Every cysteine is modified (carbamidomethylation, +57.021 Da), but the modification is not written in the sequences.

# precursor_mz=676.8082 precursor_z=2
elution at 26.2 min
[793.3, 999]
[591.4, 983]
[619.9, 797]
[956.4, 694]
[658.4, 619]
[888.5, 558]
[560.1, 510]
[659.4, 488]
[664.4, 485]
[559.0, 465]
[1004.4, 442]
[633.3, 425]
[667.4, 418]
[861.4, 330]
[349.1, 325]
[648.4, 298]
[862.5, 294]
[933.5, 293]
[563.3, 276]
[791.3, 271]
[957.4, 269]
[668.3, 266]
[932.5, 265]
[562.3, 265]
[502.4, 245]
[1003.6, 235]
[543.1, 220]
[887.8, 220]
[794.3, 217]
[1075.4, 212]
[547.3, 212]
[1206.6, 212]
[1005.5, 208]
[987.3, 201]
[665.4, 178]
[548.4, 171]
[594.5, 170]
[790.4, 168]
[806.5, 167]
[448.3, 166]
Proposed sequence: GGGPQYCANVAMK (0.99)
Elemental formula: C56H89N17O18S2
Monoisotopic mass: 1351.6013 Da
Intensity explained: 49%
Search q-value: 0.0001
Assigned peaks:
[793.3, 999] = y7
[591.4, 983] = y10++
[619.9, 797] = y11++
[956.4, 694] = y8
[658.4, 619] = none
[888.5, 558] = none
[560.1, 510] = none
[659.4, 488] = none
[664.4, 485] = none
[559.0, 465] = none
[1004.4, 442] = b10
[633.3, 425] = y6
[667.4, 418] = none
[861.4, 330] = none
[349.1, 325] = y3
[648.4, 298] = y12++
[862.5, 294] = none
[933.5, 293] = none
[563.3, 276] = none
[791.3, 271] = b8
[957.4, 269] = y8 iso1
[668.3, 266] = none
[932.5, 265] = none
[562.3, 265] = y5
[502.4, 245] = none
[1003.6, 235] = none
[543.1, 220] = none
[887.8, 220] = none
[794.3, 217] = y7 iso1
[1075.4, 212] = b11
[547.3, 212] = none
[1206.6, 212] = b12
[1005.5, 208] = b10 iso1
[987.3, 201] = b10-NH3
[665.4, 178] = none
[548.4, 171] = none
[594.5, 170] = none
[790.4, 168] = none
[806.5, 167] = none
[448.3, 166] = y4

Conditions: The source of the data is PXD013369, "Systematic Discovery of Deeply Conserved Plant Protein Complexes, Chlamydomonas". The sample was prepared from Chlamydomonas reinhardtii. Protease for the digest: trypsin. Precursor fragmentation: CID. Fragment m/z values are accurate only to about 0.5.